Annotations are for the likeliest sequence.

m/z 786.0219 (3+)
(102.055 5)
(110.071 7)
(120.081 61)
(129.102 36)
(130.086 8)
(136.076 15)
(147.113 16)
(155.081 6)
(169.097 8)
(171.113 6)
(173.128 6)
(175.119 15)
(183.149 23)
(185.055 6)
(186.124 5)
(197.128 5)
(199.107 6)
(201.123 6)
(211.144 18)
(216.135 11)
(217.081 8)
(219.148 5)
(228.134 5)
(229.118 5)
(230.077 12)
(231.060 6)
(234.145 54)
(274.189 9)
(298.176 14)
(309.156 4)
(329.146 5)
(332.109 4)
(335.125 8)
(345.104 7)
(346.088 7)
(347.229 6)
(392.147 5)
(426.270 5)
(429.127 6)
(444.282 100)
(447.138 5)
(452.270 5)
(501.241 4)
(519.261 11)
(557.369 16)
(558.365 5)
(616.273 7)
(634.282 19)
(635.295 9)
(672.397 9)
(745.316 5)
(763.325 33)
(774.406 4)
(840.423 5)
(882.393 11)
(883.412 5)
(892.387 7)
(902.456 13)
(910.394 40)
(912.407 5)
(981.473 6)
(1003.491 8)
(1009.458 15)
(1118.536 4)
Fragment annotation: y1 147.113, y2 234.145, y3 347.229, y4 444.282, y5 557.369, y6 672.397, y8 902.456, y9 1003.491, b2 186.124, b5 519.261, b6 634.282, b7 763.325, b8 910.394, b9 1009.458, y1-H2O 129.102, y1-NH3 130.086, y2-H2O 216.135, y4-H2O 426.270, b2-NH3 169.097, b5-H2O 501.241, b6-H2O 616.273, b7-H2O 745.316, b8-H2O 892.387, a9 981.473, int. IS-CO 173.128, int. LP-CO 183.149, int. IS 201.123, int. LP 211.144, int. DT 217.081, int. DL 229.118, int. ND 230.077, int. DD 231.060, int. PIS 298.176, int. VND 329.146, int. DDT 332.109, int. NDD 345.104, int. DDD 346.088, int. EFD 392.147, int. DDTD 447.138, imm. E 102.055, imm. F 120.081
Putative peptide: KGGEFDEFVNDDTDDDLPISK - 99%
Modifications: none
Molecular formula: C101H150N24O41
Cleavages seen: 14 of 20
Measured neutral mass: 2355.044 Da

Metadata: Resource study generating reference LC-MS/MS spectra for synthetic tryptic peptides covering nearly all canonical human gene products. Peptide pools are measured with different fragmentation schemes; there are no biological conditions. Experimental condition: run type: standard. Fragmentation technique: HCD. The peptides are synthetic standards.